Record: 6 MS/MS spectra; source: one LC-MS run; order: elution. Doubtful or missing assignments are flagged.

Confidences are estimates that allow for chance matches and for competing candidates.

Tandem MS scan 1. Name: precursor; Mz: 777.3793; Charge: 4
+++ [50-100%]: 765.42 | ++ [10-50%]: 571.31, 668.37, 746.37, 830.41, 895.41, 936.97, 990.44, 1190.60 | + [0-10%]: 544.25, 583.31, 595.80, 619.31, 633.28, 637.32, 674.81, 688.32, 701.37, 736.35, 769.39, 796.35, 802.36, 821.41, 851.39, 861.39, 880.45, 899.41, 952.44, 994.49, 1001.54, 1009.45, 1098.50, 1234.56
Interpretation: STDSNKIDEPFNVEEAETVHVPPPPTEK
Match confidence: 0.90
Calculated mass: 3105.4779 Da | Mass error: +3.3 ppm | Neutral mass: 3105.488 Da | Order taken from the database: S1-K6, A16-V19, H20-V21, P24-K28
Peak identities:
  765.42 y7
  990.44 b9
  830.41 y15++
  936.97 y17++
  668.37 y6
  571.31 y5
  746.37 b7
  861.39 b8
  821.41 y15-H2O++
  1234.56 b11
  1001.54 y9
  544.25 b10++
  619.31 internal PPPPTE
  701.37 y13++
  674.81 b12++
  633.28 b6

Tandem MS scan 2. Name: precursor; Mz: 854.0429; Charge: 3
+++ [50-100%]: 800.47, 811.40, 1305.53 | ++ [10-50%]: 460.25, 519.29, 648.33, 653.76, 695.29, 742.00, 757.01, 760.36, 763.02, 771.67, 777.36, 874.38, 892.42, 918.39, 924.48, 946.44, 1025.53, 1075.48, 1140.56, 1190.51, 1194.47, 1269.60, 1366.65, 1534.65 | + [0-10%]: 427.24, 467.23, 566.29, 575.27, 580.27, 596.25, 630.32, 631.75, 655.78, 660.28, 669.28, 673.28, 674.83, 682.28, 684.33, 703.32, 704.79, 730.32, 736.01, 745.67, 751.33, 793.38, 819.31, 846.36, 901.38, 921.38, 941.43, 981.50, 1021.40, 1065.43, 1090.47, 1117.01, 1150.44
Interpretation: NDPPTGNVVM(ox)EPEDTLYEGSISR with an aluminium ion in place of three protons (+23.958 Da) (unlocalised)
Match confidence: 0.90
Neutral mass: 2559.107 Da
Peak identities:
  811.40 y7
  1366.65 y12
  519.29 y5
  648.33 y6
  1140.56 y10
  924.48 y8
  1025.53 y9
  1194.47 b11
  918.39 b9
  1269.60 y11
  1065.43 b10
  630.32 y6-H2O
  674.83 y12-H2O++
  566.29 internal PPTGNV
  793.38 y7-H2O
  819.31 b8
  467.23 internal PPTGN

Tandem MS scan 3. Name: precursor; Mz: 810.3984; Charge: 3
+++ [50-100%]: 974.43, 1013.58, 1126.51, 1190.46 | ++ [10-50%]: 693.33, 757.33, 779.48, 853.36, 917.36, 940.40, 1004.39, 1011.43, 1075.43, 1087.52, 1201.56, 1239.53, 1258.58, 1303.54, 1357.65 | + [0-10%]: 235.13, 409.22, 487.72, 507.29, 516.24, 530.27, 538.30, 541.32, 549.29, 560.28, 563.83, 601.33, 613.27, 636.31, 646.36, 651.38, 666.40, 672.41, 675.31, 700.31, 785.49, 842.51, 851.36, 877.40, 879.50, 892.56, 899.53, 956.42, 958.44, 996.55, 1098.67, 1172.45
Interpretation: AYLKPVLGGNIIDASC(cam)GSGM(ox)FSR
Match confidence: 0.90
Calculated mass: 2428.1879 Da | Mass error: -6.0 ppm | Neutral mass: 2428.173 Da | Order taken from the database: A1-V6, G19-M20, F21-R23
Peak identities:
  1013.58 b10
  1190.46 y11
  757.33 y7
  1303.54 y12
  1004.39 y9
  940.40 y9-CH4SO
  1011.43 y10-CH4SO
  1075.43 y10
  917.36 y8
  693.33 y7-CH4SO
  899.53 b9
  507.29 b10++
  785.49 b7
  563.83 b11++
  613.27 y5
  1172.45 y11-H2O
  538.30 internal PVLGGN
  996.55 b10-NH3
  700.31 y6
  672.41 b6
  409.22 y3
  842.51 b8
  636.31 y6-CH4SO

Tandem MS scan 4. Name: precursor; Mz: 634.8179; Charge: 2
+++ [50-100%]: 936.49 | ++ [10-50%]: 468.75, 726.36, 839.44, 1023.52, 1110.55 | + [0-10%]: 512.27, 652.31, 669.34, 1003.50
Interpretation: ASSSPLGW(diox)YIR
Match confidence: 0.85
Alternatives: other (0.15)
Calculated mass: 1267.6197 Da | Mass error: +1.2 ppm | Neutral mass: 1267.621 Da | Order taken from the database: A1-S2, W8-R11
Peak identities:
  936.49 y7
  468.75 y7++
  726.36 y5
  839.44 y6
  1110.55 y9
  1023.52 y8
  652.31 y4-NH3
  512.27 y8++
  669.34 y4

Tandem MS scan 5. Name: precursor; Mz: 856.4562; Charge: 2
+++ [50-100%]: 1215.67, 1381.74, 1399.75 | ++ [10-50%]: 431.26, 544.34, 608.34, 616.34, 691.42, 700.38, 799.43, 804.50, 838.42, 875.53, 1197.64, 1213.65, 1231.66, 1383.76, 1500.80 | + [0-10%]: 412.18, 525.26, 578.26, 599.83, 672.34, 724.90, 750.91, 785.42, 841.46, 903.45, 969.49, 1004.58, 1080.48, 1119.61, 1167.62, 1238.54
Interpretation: NPTP(ox)APNEALFLLNGK
Match confidence: 0.35
Alternatives: NPTPAP(ox)NEALFLLNGK (0.35); other (0.30)
Neutral mass: 1710.898 Da
Peak identities, assuming the first:
  1399.75 y13
  1215.67 y11
  1381.74 y13-H2O
  1500.80 y14
  691.42 y6
  608.34 y11++
  875.53 y8
  799.43 y15++
  544.34 y5
  1197.64 y11-H2O
  700.38 y13++
  431.26 y4
  804.50 y7
  750.91 y14++
  412.18 internal APNE
  672.34 internal PNEALF
  1004.58 y9
  525.26 internal PNEAL
  599.83 y11-NH3++

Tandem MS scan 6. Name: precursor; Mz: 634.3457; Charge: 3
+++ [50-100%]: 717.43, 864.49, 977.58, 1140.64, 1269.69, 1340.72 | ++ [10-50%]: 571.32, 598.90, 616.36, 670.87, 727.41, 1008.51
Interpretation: SFNVLAEYLFGK(cam)NTIK
Match confidence: 0.35
Alternatives: other (0.65)
Neutral mass: 1900.015 Da
Peak identities:
  864.49 y7
  717.43 y6
  1340.72 y11
  1140.64 y9
  977.58 y8
  1269.69 y10
  727.41 y12++
  670.87 y11++

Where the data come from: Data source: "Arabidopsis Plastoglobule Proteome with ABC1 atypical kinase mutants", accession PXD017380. Derived from Arabidopsis thaliana. Sample details: strain: Col-0; time: 2.5 weeks growth; medium: soil, 16 hour photoperiod. Proteins were digested with trypsin. Instrument of acquisition: Q Exactive.